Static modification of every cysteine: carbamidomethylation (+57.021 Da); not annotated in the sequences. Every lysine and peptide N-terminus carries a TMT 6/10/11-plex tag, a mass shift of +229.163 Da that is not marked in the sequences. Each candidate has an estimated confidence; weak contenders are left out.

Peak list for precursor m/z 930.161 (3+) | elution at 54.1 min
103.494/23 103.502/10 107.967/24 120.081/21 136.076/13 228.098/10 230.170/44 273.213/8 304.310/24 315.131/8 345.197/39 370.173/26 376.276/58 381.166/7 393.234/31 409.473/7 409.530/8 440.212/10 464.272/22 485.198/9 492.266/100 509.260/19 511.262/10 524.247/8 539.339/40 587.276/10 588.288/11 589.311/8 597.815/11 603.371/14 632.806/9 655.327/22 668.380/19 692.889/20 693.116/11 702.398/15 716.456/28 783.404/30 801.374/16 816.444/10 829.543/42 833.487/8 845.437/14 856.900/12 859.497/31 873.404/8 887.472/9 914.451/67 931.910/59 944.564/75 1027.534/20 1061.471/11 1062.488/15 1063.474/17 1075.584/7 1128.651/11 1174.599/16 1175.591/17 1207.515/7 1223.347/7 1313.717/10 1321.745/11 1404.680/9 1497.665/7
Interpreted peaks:
mz,ion
120.081,imm(F)
136.076,imm(Y)
230.170,tag ion
370.173,int. PSGQ
376.276,y1
393.234,b1
539.339,y2
603.371,b3
668.380,y3
716.456,b4
783.404,y4
829.543,b5
914.451,y5
944.564,b6
1027.534,y6
1128.651,b8
1174.599,y7
1404.680,y9
Potential peptides:
- YPLIIDPSGQATEFIMN(+0.98)EYK: confident
Chemical formula: C123[13C]8H200N24[15N]2O38S
Monoisotopic mass: 2787.4447 Da
Cleavages seen: 14 of 19

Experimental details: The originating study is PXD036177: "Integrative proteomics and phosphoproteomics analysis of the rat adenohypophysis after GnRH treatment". The sample is from Rattus norvegicus. The sample: material: adenohypophysis; multiplexed conditions: negative control and GnRH (gonadorelin) treated. The peptides come from proteins digested with trypsin. Spectra were recorded on Q Exactive HF using HCD fragmentation.